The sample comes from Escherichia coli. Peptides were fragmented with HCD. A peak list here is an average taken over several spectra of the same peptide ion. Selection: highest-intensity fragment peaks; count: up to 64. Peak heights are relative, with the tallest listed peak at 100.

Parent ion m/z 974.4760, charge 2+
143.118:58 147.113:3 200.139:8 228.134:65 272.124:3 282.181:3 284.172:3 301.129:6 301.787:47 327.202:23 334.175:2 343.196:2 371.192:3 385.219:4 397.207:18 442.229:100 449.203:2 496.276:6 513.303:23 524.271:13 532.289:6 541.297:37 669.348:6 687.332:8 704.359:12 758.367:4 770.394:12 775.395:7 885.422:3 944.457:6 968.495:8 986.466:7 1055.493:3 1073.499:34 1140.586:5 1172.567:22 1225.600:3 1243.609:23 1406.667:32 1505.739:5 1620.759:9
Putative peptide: (cm)-LGVDVYAVSTDTHFTHK (very high, 99%)
Modifications: carboxymethylation on the N-terminus
Calculated monoisotopic mass: 1946.9374 Da
Intensity explained: 33%
From protein: Alkyl hydroperoxide reductase C (ahpC, P0AE08)
Position in protein: 64-80
Taxon: Escherichia coli
Stretches of unproven order: L1-V3
Ion assignments:
1073.499: y9
1406.667: y12
1243.609: y11
1172.567: y10
524.271: b5-18
770.394: y6
1620.759: y14
687.332: b6-18
986.466: y8
669.348: y5
532.289: y4
1505.739: y13
385.219: y3
758.367: b7-18
147.113: y1
284.172: y2
1055.493: y9-18
371.192: int(GVDV)
885.422: y7
272.124: int(GVD)
1225.600: y11-18
449.203: int(DVYA)
334.175: int(VYA)